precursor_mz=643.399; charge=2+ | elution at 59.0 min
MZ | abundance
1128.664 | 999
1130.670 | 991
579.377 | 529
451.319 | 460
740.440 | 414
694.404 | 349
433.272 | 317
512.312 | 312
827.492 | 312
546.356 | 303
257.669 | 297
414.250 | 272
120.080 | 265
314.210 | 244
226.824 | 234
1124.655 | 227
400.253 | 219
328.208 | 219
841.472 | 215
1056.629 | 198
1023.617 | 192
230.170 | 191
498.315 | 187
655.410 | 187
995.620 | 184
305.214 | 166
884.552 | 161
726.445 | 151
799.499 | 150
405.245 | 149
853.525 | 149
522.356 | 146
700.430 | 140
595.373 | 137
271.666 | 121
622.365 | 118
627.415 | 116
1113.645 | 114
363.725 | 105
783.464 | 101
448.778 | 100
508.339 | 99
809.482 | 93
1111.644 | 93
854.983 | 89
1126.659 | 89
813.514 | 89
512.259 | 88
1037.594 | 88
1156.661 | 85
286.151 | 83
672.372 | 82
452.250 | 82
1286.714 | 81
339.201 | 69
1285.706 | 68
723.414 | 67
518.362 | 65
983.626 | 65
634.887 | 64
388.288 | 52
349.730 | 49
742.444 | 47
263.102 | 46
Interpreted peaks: y7 (740.440), y8 (853.525), b1 (433.272), b2 (546.356), b4 (700.430), b5 (813.514), b6 (884.552), b7 (983.626), y2-NH3 (286.151), y7-NH3 (723.414), a2 (518.362), precursor-NH3²⁺ (634.887), whole tag (305.214)
Leading candidate: (+304.21)-QLPGLAVQR
How sure: 99%
Mods: a TMTpro tag on the N-terminus; Molecular formula: C51[13C]7H101N15[15N]2O15; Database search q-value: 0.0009

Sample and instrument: Enzyme used for proteolysis: trypsin. The spectra were recorded on Orbitrap Fusion Lumos.